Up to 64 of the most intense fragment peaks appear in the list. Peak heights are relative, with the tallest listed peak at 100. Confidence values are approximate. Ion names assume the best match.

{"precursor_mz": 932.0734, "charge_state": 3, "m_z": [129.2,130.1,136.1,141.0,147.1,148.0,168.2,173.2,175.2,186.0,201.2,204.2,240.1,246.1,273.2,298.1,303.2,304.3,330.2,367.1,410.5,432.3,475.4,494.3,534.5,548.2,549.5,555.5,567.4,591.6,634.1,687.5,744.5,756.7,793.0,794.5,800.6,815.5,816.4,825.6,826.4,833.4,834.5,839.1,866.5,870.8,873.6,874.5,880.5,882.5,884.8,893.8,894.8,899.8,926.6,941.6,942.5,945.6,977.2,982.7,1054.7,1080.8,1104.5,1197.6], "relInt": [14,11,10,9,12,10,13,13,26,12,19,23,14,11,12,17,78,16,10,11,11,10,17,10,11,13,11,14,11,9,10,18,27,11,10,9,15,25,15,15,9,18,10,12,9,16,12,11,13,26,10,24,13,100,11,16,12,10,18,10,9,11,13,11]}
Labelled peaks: none
Sequence: no peptide assigned

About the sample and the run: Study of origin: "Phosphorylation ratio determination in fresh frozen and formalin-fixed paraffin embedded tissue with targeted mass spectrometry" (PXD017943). In terms of species, the sample is from Homo sapiens. Sample conditions: material: fresh frozen brain tissue; clinical group: normal brain. Instrument: Orbitrap Fusion Lumos. Fragment tolerance: 0.5 m/z.